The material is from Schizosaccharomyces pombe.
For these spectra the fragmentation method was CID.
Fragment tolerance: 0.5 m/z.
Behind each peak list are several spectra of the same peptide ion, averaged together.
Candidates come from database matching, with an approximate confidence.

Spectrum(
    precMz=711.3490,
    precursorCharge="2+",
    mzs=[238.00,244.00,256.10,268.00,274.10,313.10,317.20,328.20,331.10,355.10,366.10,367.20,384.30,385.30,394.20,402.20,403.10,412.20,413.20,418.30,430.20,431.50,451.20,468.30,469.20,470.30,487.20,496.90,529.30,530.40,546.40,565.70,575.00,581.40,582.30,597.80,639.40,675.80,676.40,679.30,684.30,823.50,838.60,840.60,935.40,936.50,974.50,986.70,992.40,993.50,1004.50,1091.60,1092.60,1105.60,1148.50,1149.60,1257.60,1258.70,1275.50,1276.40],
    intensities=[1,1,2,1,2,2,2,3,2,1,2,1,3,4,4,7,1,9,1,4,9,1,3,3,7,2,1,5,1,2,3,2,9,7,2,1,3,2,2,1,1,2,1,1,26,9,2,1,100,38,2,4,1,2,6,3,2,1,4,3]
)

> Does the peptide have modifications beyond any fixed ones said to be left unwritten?
The answer is no.

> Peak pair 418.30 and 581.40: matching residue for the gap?
Subtraction gives 163.10, which matches the residue mass of tyrosine (Y) (163.06).

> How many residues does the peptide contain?
Length: 14 residues.

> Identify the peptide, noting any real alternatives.
SGEGVGPQEYTGIK (0.99)

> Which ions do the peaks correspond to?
[(418.30, "y4"), (581.40, "y5"), (935.40, "y8"), (468.30, "y8++"), (992.40, "y9"), (496.90, "y9++"), (1091.60, "y10"), (546.40, "y10++"), (1148.50, "y11"), (575.00, "y11++"), (639.40, "y12++"), (274.10, "b3"), (430.20, "b5"), (1275.50, "b13"), (412.20, "b5-H2O"), (469.20, "b6-H2O"), (1257.60, "b13-H2O"), (402.20, "a5"), (413.20, "b5-H2O 13C"), (470.30, "b6-H2O 13C"), (582.30, "y5 13C"), (936.50, "y8 13C"), (993.50, "y9 13C"), (1092.60, "y10 13C"), (1149.60, "y11 13C"), (1258.70, "b13-H2O 13C"), (1276.40, "b13 13C")]